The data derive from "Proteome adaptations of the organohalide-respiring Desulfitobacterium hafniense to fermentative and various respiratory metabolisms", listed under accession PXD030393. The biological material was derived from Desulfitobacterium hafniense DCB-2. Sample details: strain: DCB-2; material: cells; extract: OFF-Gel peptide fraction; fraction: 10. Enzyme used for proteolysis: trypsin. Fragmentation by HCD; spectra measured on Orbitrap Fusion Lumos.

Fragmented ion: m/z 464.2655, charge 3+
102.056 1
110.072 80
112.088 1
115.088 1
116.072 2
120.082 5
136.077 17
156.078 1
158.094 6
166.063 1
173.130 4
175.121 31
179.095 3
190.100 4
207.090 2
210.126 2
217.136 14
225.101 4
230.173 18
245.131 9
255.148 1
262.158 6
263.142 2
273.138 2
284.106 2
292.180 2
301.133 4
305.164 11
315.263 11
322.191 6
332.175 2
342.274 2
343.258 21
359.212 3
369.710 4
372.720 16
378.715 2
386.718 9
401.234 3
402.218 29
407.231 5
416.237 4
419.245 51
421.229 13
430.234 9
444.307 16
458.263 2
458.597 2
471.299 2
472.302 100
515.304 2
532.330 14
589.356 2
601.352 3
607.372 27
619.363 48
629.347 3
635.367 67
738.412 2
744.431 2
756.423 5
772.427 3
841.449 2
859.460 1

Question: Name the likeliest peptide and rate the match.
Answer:
* (+229.16)-IEYHSIPFR [almost certain, 99%]

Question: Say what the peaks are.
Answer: immonium E 102.056 | immonium H 110.072 | immonium R-NH3 112.088 | immonium F 120.082 | immonium Y 136.077 | y1-NH3 158.094 | y1 175.121 | int HS-H2O 207.090 | y3^2 210.126 | int PF-CO 217.136 | int HS 225.101 | cleaved tag 230.173 | int PF 245.131 | int YH-CO 273.138 | int YH 301.133 | y2-NH3 305.164 | a1 315.263 | y2 322.191 | b1 343.258 | y6-H2O^2 369.710 | y6^2 378.715 | b4^2 386.718 | y3-H2O 401.234 | y3-NH3 402.218 | y3 419.245 | b5-H2O^2 421.229 | b5^2 430.234 | a2 444.307 | precursor-H2O^3 458.263 | precursor-H2O^3 iso1 458.597 | b2 472.302 | y4-NH3 515.304 | y4 532.330 | y5-H2O 601.352 | a3 607.372 | y5 619.363 | b3 635.367 | y6-H2O 738.412 | a4 744.431 | y6 756.423 | b4 772.427 | b5-H2O 841.449 | b5 859.460

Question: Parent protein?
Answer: Bacterial Pleckstrin homology domain-containing protein (Dhaf_2968, B8FYR8), residues 64 to 72.

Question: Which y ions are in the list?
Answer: y1, y2, y3, y4, y5 and y6.